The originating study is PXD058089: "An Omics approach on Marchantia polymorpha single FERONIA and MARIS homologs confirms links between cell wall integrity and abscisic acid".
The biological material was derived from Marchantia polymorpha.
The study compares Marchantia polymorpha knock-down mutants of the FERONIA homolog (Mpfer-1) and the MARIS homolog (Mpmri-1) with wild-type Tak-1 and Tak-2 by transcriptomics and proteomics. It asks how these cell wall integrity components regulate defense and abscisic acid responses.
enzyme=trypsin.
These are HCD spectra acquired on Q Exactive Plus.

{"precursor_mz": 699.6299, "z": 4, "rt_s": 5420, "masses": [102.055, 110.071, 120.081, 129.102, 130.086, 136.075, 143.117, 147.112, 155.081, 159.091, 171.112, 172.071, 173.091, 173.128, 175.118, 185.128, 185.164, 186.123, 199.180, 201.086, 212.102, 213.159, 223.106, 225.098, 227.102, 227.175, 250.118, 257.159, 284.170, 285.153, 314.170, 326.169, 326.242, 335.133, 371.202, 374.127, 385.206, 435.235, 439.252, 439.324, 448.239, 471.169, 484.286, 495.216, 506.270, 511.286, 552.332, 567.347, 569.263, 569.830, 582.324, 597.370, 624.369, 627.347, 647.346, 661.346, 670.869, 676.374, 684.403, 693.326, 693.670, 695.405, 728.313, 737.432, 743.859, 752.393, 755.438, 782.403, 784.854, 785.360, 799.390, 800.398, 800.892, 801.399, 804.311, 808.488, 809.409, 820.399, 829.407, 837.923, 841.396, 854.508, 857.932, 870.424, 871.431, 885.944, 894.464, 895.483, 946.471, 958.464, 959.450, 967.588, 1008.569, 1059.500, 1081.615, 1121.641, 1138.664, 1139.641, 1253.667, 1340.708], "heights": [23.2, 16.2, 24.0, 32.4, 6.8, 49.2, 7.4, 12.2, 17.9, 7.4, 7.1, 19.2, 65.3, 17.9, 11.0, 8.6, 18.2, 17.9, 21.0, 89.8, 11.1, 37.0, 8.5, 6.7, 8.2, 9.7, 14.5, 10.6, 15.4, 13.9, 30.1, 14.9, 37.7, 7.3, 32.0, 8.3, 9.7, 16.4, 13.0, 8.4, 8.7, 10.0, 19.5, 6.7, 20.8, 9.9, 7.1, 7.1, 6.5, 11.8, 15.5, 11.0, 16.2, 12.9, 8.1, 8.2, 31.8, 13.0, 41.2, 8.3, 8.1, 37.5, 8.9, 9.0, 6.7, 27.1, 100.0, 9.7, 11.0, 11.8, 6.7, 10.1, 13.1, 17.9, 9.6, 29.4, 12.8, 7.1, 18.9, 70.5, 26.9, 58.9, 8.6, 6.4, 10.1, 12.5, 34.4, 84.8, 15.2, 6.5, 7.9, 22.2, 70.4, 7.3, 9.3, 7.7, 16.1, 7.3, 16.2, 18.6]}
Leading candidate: AELAGKPDLIIGNYSDGNLVASLLSHK
Conf.: 0.99
Calculated monoisotopic mass: 2794.4865 Da | Explained intensity: 69% | Bonds covered: 22 of 26 | Residues the ladder does not order: A1-E2, G5-D8
Annotation:
* 755.44 = y7
* 201.09 = b2
* 895.48 = b9
* 837.92 = y16++
* 1008.57 = b10
* 173.09 = a2
* 854.51 = y8
* 136.08 = imm(Y)
* 684.40 = y6
* 213.16 = internal LV
* 894.46 = y17++
* 129.10 = y1-H2O
* 371.20 = y3
* 314.17 = b3
* 752.39 = y14++
* 102.06 = imm(E)
* 967.59 = y9
* 199.18 = internal LI-CO
* 484.29 = y4
* 172.07 = internal GN
* 829.41 = y16-NH3++
* 1340.71 = y13
* 185.16 = internal LV-CO
* 801.40 = y15-NH3++ 13C
* 186.12 = internal GK
* 110.07 = imm(H)
* 1253.67 = y12
* 1138.66 = y11
* 284.17 = y2
* 326.17 = internal PDL
* 285.15 = internal IGN
* 800.89 = y15-NH3++
* 439.25 = internal PDLI
* 627.35 = y12++
* 809.41 = y15++
* 885.94 = y17-NH3++
* 147.11 = y1
* 569.83 = y11++
* 597.37 = y5
* 257.16 = internal AGK
* 800.40 = y15-H2O++
* 782.40 = b8
* 385.21 = b4
* 227.18 = internal LI
* 737.43 = y7-H2O
* 185.13 = internal LA
* 857.93 = b17++
* 374.13 = internal SDGN
* 1121.64 = b11
* 143.12 = internal IG-CO
* 335.13 = internal GNY
* 171.11 = internal IG
* 130.09 = y1-NH3
* 225.10 = internal SH